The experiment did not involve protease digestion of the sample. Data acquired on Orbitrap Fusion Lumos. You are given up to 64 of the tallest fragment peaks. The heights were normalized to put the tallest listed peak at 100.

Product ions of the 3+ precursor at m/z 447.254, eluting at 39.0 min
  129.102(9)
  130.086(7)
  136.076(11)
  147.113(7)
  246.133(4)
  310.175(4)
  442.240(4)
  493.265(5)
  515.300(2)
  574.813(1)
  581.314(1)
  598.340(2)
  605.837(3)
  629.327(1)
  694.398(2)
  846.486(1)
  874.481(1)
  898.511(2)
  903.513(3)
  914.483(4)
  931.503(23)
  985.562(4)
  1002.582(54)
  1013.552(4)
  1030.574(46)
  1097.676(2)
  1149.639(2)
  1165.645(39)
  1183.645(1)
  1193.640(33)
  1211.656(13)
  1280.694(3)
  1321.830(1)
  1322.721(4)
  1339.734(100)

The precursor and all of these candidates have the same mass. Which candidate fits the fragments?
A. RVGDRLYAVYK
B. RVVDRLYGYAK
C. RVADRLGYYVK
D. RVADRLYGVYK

Selected: D, RVADRLYGVYK.

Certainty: 99%
Fragment assignments:
m/z 129.102: y1-H2O
m/z 130.086: y1-NH3
m/z 136.076: Y immonium
m/z 147.113: y1
m/z 310.175: y2
m/z 442.240: b4
m/z 581.314: b5-NH3
m/z 598.340: b5
m/z 629.327: y5
m/z 694.398: b6-NH3
m/z 874.481: b7
m/z 898.511: y7
m/z 903.513: a8
m/z 914.483: b8-NH3
m/z 931.503: b8
m/z 1002.582: a9
m/z 1030.574: b9
m/z 1165.645: a10
m/z 1183.645: y10
m/z 1193.640: b10